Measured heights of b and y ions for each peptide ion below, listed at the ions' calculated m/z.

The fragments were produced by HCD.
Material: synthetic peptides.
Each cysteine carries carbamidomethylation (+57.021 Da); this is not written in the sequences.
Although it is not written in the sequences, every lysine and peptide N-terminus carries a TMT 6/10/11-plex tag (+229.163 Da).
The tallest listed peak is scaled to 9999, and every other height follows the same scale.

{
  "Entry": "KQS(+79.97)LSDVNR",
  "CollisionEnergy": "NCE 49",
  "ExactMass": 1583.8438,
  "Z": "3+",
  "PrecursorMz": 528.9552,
  "peaks": [[175.119, 9999, "y(1)"], [289.162, 1000, "y(2)"], [294.218, 1800, "b(1)^2"], [358.247, 1400, "b(2)^2"], [388.230, 8197, "y(3)"], [503.257, 700, "y(4)"], [587.428, 300, "b(1)"], [590.289, 1200, "y(5)"], [703.373, 700, "y(6)"]]
}

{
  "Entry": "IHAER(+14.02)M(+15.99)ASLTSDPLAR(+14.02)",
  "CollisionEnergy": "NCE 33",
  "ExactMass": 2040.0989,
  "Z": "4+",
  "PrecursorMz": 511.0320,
  "peaks": [[189.135, 1200, "y(1)"], [235.658, 4799, "y(4)^2"], [240.660, 300, "b(2)^2"], [260.172, 1600, "y(2)"], [293.171, 300, "y(5)^2"], [343.254, 700, "b(1)"], [356.866, 200, "b(7)^3"], [373.256, 2300, "y(3)"], [385.876, 1899, "b(8)^3"], [423.571, 100, "b(9)^3"], [457.254, 500, "b(10)^3"], [470.309, 9999, "y(4)"], [480.313, 300, "b(2)"], [499.276, 100, "b(6)^2"], [534.795, 400, "b(7)^2"], [578.311, 3100, "b(8)^2"], [585.336, 1400, "y(5)"], [634.853, 2700, "b(9)^2"], [672.367, 1800, "y(6)"], [685.377, 700, "b(10)^2"], [728.893, 300, "b(11)^2"], [773.415, 700, "y(7)"], [786.406, 600, "b(12)^2"]]
}

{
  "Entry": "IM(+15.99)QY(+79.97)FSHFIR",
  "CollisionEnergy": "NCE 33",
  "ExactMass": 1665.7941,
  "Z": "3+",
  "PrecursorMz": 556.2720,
  "peaks": [[175.119, 5297, "y(1)"], [286.669, 6000, "y(4)^2"], [288.203, 3200, "y(2)"], [330.185, 3100, "y(5)^2"], [343.254, 2600, "b(1)"], [403.719, 2500, "y(6)^2"], [435.271, 8598, "y(3)"], [490.290, 3300, "b(2)"], [525.234, 1200, "y(7)^2"], [572.330, 7099, "y(4)"], [589.263, 400, "y(8)^2"], [616.772, 1500, "b(7)^2"], [618.348, 7402, "b(3)"], [659.362, 9999, "y(5)"], [662.781, 800, "y(9)^2"], [690.306, 800, "b(8)^2"], [746.849, 600, "b(9)^2"], [806.431, 5400, "y(6)"], [861.378, 2400, "b(4)"], [1008.446, 900, "b(5)"], [1049.460, 1100, "y(7)"], [1095.478, 800, "b(6)"]]
}